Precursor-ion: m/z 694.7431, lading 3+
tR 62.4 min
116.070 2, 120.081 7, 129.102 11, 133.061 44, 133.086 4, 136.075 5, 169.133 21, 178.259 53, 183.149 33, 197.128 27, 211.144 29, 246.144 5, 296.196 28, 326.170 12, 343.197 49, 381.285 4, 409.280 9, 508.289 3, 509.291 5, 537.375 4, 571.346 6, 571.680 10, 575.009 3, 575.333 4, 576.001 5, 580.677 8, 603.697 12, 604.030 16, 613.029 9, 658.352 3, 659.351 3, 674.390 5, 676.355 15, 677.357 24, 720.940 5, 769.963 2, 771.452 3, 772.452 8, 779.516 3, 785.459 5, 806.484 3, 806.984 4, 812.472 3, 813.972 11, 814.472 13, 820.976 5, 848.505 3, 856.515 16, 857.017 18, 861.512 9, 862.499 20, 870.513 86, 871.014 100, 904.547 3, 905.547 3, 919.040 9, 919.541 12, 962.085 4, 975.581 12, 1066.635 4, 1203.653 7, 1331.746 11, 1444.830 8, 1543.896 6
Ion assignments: b15++ isotope at 871.01, b15++ at 870.51, y3+ at 343.20, y1+ at 133.06, b3+ at 296.20, b2+ at 197.13, a2+ at 169.13, b14++ isotope at 814.47, b16++ isotope at 919.54, y3-NH3+ at 326.17, b17++ at 975.58, b14++ at 813.97, b15-H2O++ at 861.51, b4+ at 409.28, b16++ at 919.04, Imm-F at 120.08, b12++ at 720.94, y2+ at 246.14, b13++ at 785.46, b9+ at 1066.64, a4+ at 381.29, b5+ at 537.38, b7+ at 779.52
Candidate: PVVIKNKTWKFVEGLPIN (confidence 0.99)
PTMs: none
Chemical formula: C100H160N24O24
Calculated monoisotopic mass: 2081.2037 Da
Precursor mass error: +1.8 ppm
Intensity explained: 55%
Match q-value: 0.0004
Source protein: Malate dehydrogenase, cytoplasmic (MDH1, P40925)
Location: 289-306
Organism: Homo sapiens
Order not fixed by the main ion series: P1-V2, N6-K7, T8-W9, K10-V12

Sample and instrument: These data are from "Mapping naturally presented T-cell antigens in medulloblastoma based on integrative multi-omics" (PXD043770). The sample analysed here came from Homo sapiens. Sample conditions: material: brain tumor tissue; clinical group: medulloblastoma; extract: HLA class II immunoprecipitation (Tü39 and L243). No enzymatic digestion preceded the measurement of these peptides. The mass spectrometer used was Orbitrap Fusion Lumos, with HCD as the fragmentation method.